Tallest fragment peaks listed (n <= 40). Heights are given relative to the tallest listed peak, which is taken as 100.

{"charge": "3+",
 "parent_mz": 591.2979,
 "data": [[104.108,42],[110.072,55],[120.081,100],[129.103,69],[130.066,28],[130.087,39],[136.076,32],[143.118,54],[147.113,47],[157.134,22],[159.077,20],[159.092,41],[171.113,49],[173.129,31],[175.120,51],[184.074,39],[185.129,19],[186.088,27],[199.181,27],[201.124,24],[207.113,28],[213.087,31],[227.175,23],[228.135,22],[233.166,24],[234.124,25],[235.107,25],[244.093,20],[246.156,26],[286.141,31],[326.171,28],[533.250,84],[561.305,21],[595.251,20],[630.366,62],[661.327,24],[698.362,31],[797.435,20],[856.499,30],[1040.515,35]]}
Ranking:
#1 LGDANFINEVHDWIK picked at isotope +1 (confidence 0.90)
Chemical formula: C81H119N21O24 | Explained intensity: 43% | Observed mass: 1770.872 Da (M+1 peak) | Order not fixed by the main ion series: L1-G2, A4-I7, N8-E9, D12-I14
Annotated peaks: 110.07 [Imm-H]; 120.08 [Imm-F]; 129.10 [y1-H2O]; 130.09 [y1-NH3]; 143.12 [a2]; 147.11 [y1]; 159.09 [Imm-W]; 171.11 [b2]; 244.09 [internal-GDA]; 286.14 [b3]; 561.31 [y4]; 698.36 [y5]; 797.44 [y6]; 1040.52 [y8]

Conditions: The sample was taken from Neurospora crassa. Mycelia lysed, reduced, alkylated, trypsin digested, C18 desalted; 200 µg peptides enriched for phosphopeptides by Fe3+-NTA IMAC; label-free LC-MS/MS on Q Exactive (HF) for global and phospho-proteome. Experimental condition: strain: FGSC 2489; genotype: wild type; medium: Vogel's salts, pre-grown on 2% sucrose; treatment: cellobiose; dose: 0.5%; time: 2 minute. Peptides were generated by digestion with trypsin.